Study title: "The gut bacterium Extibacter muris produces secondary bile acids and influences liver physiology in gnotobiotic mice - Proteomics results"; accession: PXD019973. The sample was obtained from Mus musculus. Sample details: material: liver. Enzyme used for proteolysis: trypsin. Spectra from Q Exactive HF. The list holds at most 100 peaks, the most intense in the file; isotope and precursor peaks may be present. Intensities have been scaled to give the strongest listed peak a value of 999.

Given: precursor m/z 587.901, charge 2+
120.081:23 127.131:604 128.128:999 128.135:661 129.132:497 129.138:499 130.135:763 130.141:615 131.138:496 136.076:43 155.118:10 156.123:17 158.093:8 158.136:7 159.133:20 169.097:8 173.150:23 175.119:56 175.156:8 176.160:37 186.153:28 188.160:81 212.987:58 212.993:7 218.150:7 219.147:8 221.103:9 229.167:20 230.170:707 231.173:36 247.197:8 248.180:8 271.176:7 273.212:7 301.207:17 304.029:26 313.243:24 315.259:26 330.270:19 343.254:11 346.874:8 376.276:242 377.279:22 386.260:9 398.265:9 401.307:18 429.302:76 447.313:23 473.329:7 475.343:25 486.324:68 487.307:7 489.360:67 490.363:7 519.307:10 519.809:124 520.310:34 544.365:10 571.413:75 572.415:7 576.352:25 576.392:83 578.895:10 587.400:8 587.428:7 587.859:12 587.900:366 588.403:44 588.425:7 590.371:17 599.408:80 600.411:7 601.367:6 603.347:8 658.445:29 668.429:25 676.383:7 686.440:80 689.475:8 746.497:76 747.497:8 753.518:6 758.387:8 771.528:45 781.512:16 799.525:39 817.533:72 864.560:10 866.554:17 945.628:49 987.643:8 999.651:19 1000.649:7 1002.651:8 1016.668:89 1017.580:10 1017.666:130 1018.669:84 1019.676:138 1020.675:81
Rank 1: [TMT6plex]-KAGLSLK[TMT6plex]
Probability correct: 0.65
Alternatives: K[TMT6plex]AGLSLK[TMT6plex] (0.30)
Neutral mass: 1173.787 Da
Ions assigned (best match):
376.276: y1
489.360: y2
576.392: y3
689.475: y4
746.497: y5
817.533: y6
429.302: b2
486.324: b3
599.408: b4
686.440: b5
799.525: b6
668.429: b5-H2O
781.512: b6-H2O
330.270: a1
401.307: a2
571.413: a4
658.445: a5
771.528: a6
578.895: p-H2O++
587.900: p++
230.170: cleaved tag
127.131: reporter ion
128.128: reporter ion
128.135: reporter ion
129.132: reporter ion
129.138: reporter ion
130.135: reporter ion
130.141: reporter ion
131.138: reporter ion
231.173: cleaved tag isotope
377.279: y1 isotope
490.363: y2 isotope
572.415: a4 isotope
588.403: p++ isotope
600.411: b4 isotope
747.497: y5 isotope